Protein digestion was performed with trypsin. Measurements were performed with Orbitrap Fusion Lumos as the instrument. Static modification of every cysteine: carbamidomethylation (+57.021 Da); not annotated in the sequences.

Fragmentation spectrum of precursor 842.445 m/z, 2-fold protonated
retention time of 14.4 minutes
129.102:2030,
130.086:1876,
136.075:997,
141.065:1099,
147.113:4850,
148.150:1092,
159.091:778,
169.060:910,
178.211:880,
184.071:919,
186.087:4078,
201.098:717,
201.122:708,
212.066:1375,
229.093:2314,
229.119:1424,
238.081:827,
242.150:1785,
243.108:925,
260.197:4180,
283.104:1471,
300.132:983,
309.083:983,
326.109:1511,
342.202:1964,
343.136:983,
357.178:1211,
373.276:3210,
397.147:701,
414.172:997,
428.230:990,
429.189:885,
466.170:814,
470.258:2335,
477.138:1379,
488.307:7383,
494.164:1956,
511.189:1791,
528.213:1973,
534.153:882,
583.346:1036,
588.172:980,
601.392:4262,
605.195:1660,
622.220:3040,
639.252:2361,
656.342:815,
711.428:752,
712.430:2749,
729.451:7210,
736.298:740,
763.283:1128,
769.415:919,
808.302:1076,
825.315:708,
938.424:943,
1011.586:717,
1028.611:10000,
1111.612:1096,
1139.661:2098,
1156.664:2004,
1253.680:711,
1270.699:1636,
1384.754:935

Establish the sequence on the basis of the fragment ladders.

The precursor ion at m/z 842.445 carries charge 2+, so its neutral mass is 1682.875 Da.

y fragments, read from the C-terminus, starting with one water and one proton (19.018):
y1 147.113: +128.095 = K
y2 260.197: +113.084 = L/I
y3 373.276: +113.079 = L/I
y4 488.307: +115.031 = D
y5 601.392: +113.085 = L/I
y6 729.451: +128.059 = Q
y8 1028.611: +299.160 = tentatively L/I + W, order unknown
y9 1156.664: +128.053 = Q
y10 1270.699: +114.035 = N
y11 1384.754: +114.055 = N
Delta mass, final y ion to intact peptide (MH+): 299.13 = an unresolved gap

b ions, from the N-terminus, starting at a proton (1.007):
b2 186.087: +185.080 = tentatively A + N, or G + Q, order unknown
b3 300.132: +114.045 = N
b4 414.172: +114.040 = N
b5 528.213: +114.041 = N

Sequence with mass gaps: [185.080 Da]NNNQ[299.160 Da]QLDLLK. Read L as L or I.

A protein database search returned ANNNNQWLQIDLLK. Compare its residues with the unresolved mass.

The gap of 185.080 is AN, calculated 185.080.
The gap of 299.160 is WL, calculated 299.163.
Its calculated mass is 1682.874 Da, and the precursor gives 1682.875.

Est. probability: 99%
Ion assignments: 147.113 (y1), 260.197 (y2), 373.276 (y3), 488.307 (y4), 601.392 (y5), 729.451 (y6), 1028.611 (y8), 1156.664 (y9), 1270.699 (y10), 1384.754 (y11), 186.087 (b2), 300.132 (b3), 414.172 (b4), 528.213 (b5), 129.102 (y1-H2O), 130.086 (y1-NH3), 712.430 (y6-NH3), 1011.586 (y8-NH3), 1253.680 (y10-NH3), 169.060 (b2-NH3), 283.104 (b3-NH3), 397.147 (b4-NH3), 511.189 (b5-NH3), 639.252 (b6-NH3), 201.098 (NN-CO internal), 201.122 (ID-CO internal), 229.093 (NN internal), 229.119 (ID internal), 242.150 (LQ internal), 243.108 (NQ internal), 342.202 (IDL internal), 343.136 (NNN internal), 357.178 (QID internal), 428.230 (QWL internal), 429.189 (NQW internal), 470.258 (LQID internal), 159.091 (imm(W))